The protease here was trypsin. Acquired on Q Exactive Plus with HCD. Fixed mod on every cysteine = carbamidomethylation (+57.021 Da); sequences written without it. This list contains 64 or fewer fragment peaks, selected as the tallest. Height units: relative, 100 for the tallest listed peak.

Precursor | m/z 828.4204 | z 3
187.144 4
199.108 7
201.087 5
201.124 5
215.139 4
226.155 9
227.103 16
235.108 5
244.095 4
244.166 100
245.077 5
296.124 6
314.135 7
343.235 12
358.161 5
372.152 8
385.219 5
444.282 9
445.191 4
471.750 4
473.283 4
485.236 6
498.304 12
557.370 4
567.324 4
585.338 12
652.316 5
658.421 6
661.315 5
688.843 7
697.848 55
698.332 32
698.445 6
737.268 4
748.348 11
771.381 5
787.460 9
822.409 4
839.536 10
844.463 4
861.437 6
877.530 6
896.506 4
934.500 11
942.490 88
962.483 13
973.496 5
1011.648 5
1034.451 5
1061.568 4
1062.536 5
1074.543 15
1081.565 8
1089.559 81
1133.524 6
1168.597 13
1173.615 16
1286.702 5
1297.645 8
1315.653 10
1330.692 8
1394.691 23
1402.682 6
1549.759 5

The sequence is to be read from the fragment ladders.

The 3+ precursor at m/z 828.4204 corresponds to a neutral mass of 2482.239 Da.

y ladder from the C-terminus, baseline water + proton = 19.018:
y2 244.166: +225.148 = a gap, perhaps K + P
y3 343.235: +99.069 = V
y4 444.282: +101.047 = T
y5 557.370: +113.088 = L/I
y6 658.421: +101.051 = T
y7 787.460: +129.039 = E
y8 934.500: +147.040 = M(+15.99)
y9 1081.565: +147.065 = F
y10 1168.597: +87.032 = S
y11 1297.645: +129.048 = E
y12 1394.691: +97.046 = P
Delta mass, final y ion to intact peptide (MH+): 1088.56 = an unassigned stretch

Stepping through the b ions from the N-terminus, beginning from a proton (1.007):
b? 385.219: +384.212 = an unassigned stretch
b? 498.304: +113.085 = L/I
b? 585.338: +87.034 = S
b? 942.490: +357.152 = an unassigned stretch
b? 1089.559: +147.069 = F
b? 1315.653: +226.094 = a gap, perhaps E + P
b? 1402.682: +87.029 = S
b? 1549.759: +147.077 = F

These steps get as far as <gap 384.212>LS<gap 357.152>FPESFM[Oxidation]ETLTV<gap 225.148>, leaving the gaps open. Leu and Ile weigh the same, so both are written L.

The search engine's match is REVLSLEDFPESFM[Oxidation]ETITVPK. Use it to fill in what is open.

384.212: REV, 384.212 by calculation
357.152: LED, 357.154 by calculation
225.148: PK, 225.148 by calculation
Whole peptide: calculated 2482.230 Da, measured 2482.239.

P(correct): 99%
Annotated peaks: 244.166: y2+ | 343.235: y3+ | 444.282: y4+ | 557.370: y5+ | 658.421: y6+ | 787.460: y7+ | 934.500: y8+ | 1081.565: y9+ | 1168.597: y10+ | 1297.645: y11+ | 1394.691: y12+ | 697.848: y12++ | 771.381: y13++ | 385.219: b3+ | 498.304: b4+ | 585.338: b5+ | 942.490: b8+ | 471.750: b8++ | 1089.559: b9+ | 1315.653: b11+ | 1402.682: b12+ | 1549.759: b13+ | 226.155: y2-H2O+ | 1330.692: y12-CH4SO+ | 688.843: y12-H2O++ | 567.324: b5-H2O+ | 1061.568: a9+ | 822.409: prec-H2O+++ | 187.144: TI-CO internal | 199.108: PE-CO internal | 201.124: LS internal | 215.139: TI internal | 227.103: PE internal | 235.108: SF internal | 245.077: ED internal | 296.124: PES-H2O internal | 314.135: PES internal | 358.161: LED internal | 445.191: SLED internal